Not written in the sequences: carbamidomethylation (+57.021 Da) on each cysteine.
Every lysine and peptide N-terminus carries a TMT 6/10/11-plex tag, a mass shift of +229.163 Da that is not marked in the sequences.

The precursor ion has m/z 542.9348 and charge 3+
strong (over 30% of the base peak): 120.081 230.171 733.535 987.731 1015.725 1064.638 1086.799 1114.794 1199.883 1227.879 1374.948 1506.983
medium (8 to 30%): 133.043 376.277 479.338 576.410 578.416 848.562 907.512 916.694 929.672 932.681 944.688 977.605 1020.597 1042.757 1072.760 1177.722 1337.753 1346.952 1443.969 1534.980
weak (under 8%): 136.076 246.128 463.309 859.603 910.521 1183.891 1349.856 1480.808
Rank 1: SFGQFNPGCVER
Confidence: 60%
Neutral mass: 1625.783 Da
Fragment annotation:
- immonium F, 120.081
- immonium C(cam), 133.043
- whole tag, 230.171

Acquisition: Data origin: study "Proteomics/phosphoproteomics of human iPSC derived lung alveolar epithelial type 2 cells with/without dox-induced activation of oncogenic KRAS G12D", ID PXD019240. The analysed material came from Homo sapiens. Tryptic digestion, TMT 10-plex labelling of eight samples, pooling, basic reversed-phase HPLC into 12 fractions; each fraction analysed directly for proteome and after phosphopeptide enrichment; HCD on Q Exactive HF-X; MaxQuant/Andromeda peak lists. Sample conditions: strain: iPSC line with NKX2-1 GFP and SFTPC tdTomato reporters; material: iPSC-derived alveolar epithelial type 2 cells; genotype: doxycycline-inducible KRAS G12D in AAVS1; extract: whole proteome; tmt mix: doxycycline vs vehicle. Digestion was done with trypsin. Instrument = Q Exactive HF-X. The peak lists were processed by MaxQuant, which moves fragments of known charge to their 1+ m/z.